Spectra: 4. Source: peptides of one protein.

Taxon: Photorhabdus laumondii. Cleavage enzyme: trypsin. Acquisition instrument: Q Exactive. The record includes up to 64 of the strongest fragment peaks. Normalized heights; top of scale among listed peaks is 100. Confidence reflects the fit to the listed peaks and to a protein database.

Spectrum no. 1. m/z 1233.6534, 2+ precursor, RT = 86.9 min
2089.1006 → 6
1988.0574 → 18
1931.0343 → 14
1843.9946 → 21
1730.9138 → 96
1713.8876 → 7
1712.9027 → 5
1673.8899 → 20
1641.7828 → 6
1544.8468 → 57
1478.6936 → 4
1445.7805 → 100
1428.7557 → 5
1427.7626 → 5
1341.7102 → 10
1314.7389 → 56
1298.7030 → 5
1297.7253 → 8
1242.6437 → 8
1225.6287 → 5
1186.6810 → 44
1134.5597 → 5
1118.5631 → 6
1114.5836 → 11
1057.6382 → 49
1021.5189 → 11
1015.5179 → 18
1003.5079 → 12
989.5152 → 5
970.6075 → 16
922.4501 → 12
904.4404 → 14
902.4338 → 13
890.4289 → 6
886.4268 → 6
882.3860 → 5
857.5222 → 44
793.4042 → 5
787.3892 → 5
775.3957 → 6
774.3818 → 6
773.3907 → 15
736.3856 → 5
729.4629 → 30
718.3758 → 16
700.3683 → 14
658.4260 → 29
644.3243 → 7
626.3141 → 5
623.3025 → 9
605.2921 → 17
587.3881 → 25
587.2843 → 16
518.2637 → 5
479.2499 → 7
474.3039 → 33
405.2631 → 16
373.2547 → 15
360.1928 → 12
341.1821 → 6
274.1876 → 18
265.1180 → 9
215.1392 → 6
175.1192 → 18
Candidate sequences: {"LTYTGSLGEVMQESIQAALTVVR": "confident"}
Ion assignments: 1445.7805 y13; 1730.9138 y16; 1544.8468 y14; 1314.7389 y12; 1057.6382 y10; 1186.6810 y11; 857.5222 y8; 474.3039 y4; 729.4629 y7; 658.4260 y6; 587.3881 y5; 1843.9946 y17; 1673.8899 y15; 175.1192 y1; 274.1876 y2; 1988.0574 y19; 605.2921 b6-H2O; 970.6075 y9; 718.3758 b7-H2O; 373.2547 y3; 904.4404 b9-H2O; 1931.0343 y18; 922.4501 b9; 360.1928 b3-H2O; 1003.5079 b10-H2O; 1021.5189 b10; 265.1180 internal TY; 623.3025 b6; 479.2499 b4; 1713.8876 y16-NH3; 2089.1006 y20; 775.3957 b8-H2O; 215.1392 b2; 793.4042 b8; 736.3856 b7; 1428.7557 y13-NH3; 1134.5597 b11-H2O; 1427.7626 y13-H2O; 518.2637 b5-H2O; 1712.9027 y16-H2O; 1478.6936 b14-H2O

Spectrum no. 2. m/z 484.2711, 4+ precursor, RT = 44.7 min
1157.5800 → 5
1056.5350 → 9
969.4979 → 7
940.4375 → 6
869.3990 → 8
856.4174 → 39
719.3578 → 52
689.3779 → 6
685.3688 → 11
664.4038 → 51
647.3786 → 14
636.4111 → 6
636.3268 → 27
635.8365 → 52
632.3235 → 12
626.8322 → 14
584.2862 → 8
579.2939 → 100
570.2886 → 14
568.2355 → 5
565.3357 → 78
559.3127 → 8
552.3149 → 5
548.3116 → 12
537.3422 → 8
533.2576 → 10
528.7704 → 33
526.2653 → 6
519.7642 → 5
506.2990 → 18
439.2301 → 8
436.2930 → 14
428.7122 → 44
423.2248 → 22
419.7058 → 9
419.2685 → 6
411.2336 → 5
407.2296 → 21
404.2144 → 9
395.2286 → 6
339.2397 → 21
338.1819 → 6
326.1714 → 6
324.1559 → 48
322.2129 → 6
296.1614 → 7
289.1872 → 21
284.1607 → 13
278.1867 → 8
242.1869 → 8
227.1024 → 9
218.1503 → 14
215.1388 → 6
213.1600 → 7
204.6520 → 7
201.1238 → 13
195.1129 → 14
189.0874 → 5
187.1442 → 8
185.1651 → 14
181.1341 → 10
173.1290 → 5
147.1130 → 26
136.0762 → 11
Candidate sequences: {"KIPPEVLTSLHSVEDAAK": "confident"}
Ion assignments: 579.2939 y11^2+; 565.3357 b5; 719.3578 y7; 635.8365 y12^2+; 664.4038 b6; 324.1559 internal PPE; 428.7122 y8^2+; 856.4174 y8; 528.7704 y10^2+; 147.1130 y1; 423.2248 internal PPEV; 289.1872 y3; 339.2397 b3; 218.1503 y2; 570.2886 y11-H2O^2+; 195.1129 internal PP; 626.8322 y12-H2O^2+; 647.3786 b6-NH3; 185.1651 internal VL-CO; 436.2930 b4; 201.1238 y2-NH3; 548.3116 b5-NH3; 632.3235 y6; 685.3688 y13^2+; 533.2576 y5; 419.7058 y8-H2O^2+; 404.2144 y4; 227.1024 internal PE; 1056.5350 y10; 187.1442 internal LT-CO; 242.1869 b2; 537.3422 a5; 439.2301 internal TSLH; 969.4979 y9; 213.1600 internal VL; 419.2685 b4-NH3; 326.1714 internal PEV; 338.1819 internal SLH; 636.4111 a6; 215.1388 internal LT; 322.2129 b3-NH3; 1157.5800 y11; 519.7642 y10-H2O^2+; 189.0874 internal TS

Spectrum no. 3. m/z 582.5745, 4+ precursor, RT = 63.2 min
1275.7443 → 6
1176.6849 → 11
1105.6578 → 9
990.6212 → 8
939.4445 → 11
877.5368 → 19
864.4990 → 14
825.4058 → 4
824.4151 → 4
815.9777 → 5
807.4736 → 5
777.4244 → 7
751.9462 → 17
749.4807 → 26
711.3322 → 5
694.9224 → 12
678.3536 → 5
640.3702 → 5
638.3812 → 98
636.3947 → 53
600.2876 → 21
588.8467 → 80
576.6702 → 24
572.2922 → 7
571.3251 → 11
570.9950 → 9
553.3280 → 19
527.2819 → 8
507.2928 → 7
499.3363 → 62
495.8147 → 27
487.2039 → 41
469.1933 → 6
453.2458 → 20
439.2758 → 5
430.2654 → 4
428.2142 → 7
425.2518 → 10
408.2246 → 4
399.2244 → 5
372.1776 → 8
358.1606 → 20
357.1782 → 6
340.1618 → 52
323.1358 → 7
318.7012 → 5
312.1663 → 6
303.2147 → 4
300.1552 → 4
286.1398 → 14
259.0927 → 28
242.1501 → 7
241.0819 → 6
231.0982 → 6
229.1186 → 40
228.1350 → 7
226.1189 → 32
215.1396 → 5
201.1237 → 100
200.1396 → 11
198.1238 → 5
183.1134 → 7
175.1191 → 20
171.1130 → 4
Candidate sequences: {"DLEEIPQNIVADLQIHPVKR": "confident"}
Ion assignments: 201.1237 a2; 638.3812 y11^2+; 588.8467 y10^2+; 499.3363 y4; 636.3947 y5; 340.1618 internal PQN; 487.2039 b4; 229.1186 b2; 226.1189 internal PQ; 259.0927 internal EE; 495.8147 y8^2+; 749.4807 y6; 576.6702 y15^3+; 600.2876 b5; 453.2458 internal IPQN; 358.1606 b3; 175.1191 y1; 553.3280 y9^2+; 877.5368 y7; 751.9462 y13^2+; 286.1398 internal VAD; 864.4990 y15^2+; 694.9224 y12^2+; 1176.6849 y10; 939.4445 b8; 200.1396 internal NI-CO; 1105.6578 y9; 372.1776 internal LEE; 990.6212 y8; 428.2142 internal ADLQ; 242.1501 internal LQ; 228.1350 internal NI; 572.2922 a5; 357.1782 internal DLQ; 1275.7443 y11; 241.0819 internal EE-H2O; 231.0982 internal EE-CO; 469.1933 b4-H2O; 318.7012 y5^2+; 399.2244 internal IVAD; 198.1238 internal PQ-CO; 439.2758 y7^2+; 815.9777 y14^2+; 171.1130 internal VA; 825.4058 b7; 300.1552 internal ADL; 303.2147 y2

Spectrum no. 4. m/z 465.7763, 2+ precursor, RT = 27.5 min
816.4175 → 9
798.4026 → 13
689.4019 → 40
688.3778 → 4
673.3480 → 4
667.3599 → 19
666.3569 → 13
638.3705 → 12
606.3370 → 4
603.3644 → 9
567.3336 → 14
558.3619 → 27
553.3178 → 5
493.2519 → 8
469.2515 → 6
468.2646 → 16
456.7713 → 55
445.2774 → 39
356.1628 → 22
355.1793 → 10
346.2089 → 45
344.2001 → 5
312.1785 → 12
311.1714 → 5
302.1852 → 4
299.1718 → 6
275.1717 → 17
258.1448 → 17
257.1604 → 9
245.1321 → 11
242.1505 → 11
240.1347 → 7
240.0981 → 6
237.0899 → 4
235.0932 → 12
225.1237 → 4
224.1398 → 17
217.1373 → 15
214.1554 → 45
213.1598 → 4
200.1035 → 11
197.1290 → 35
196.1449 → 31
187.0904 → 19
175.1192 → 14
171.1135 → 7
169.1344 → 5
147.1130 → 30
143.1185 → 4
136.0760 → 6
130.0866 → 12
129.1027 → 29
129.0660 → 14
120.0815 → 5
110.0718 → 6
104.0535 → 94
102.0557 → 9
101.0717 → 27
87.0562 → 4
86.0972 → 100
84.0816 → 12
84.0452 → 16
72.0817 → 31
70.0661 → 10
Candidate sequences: {"QIMLVAQK": "confident"}
Ion assignments: 86.0972 immonium L/I; 104.0535 immonium M; 456.7713 prec-H2O^2+; 346.2089 y3; 214.1554 a2; 689.4019 y6; 445.2774 y4; 72.0817 immonium V; 147.1130 y1; 129.1027 y1-H2O; 558.3619 y5; 101.0717 a1; 356.1628 b3-NH3; 258.1448 y2-NH3; 224.1398 b2-H2O; 275.1717 y2; 84.0452 immonium Q-NH3; 468.2646 b4-H2O; 217.1373 internal IM-CO; 567.3336 b5-H2O; 130.0866 y1-NH3; 638.3705 b6-H2O; 84.0816 immonium K-NH3; 200.1035 internal AQ; 242.1505 b2; 245.1321 internal IM; 355.1793 b3-H2O; 257.1604 y2-H2O; 171.1135 internal VA; 469.2515 b4-NH3; 299.1718 internal VAQ; 344.2001 internal MLV; 143.1185 internal VA-CO; 225.1237 b2-NH3; 213.1598 internal LV

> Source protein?
Lon protease (lon, A0A6L9JIZ3).

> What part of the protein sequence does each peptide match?
QIMLVAQK (49-56), KIPPEVLTSLHSVEDAAK (147-164), LTYTGSLGEVMQESIQAALTVVR (624-646), DLEEIPQNIVADLQIHPVKR (743-762).

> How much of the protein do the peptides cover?
69 of 784 residues; coverage 9%.